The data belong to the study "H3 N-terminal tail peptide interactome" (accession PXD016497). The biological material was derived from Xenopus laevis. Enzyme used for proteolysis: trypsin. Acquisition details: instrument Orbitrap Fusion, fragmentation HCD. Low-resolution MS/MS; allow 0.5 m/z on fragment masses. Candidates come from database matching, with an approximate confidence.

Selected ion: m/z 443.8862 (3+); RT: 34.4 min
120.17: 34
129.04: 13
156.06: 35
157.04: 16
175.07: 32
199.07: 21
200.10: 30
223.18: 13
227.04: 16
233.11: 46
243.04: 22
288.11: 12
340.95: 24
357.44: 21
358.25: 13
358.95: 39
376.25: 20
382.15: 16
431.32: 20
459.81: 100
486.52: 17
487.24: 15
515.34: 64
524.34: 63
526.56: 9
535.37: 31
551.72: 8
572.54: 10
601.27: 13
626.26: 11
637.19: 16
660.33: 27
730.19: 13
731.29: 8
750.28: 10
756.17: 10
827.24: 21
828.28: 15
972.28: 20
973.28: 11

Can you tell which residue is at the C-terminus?
That is histidine (H).

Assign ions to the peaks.
mz,ion
120.17,immonium F
156.06,y1
233.11,a2
243.04,y2
288.11,b5^2+
357.44,y9^3+
486.52,y8^2+ or b8^2+
535.37,y9^2+
756.17,y6
972.28,y8 or b8

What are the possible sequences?
FLPSELREDSH
Conf.: 99%

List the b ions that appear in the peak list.
b5.

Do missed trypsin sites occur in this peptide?
The sequence shows 1: after R7.

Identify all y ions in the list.
y1, y2, y6 and y9.

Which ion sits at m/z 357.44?
The ion y9^3+ accounts for m/z 357.44: the last 9 residues (PSELREDSH), charge 3+.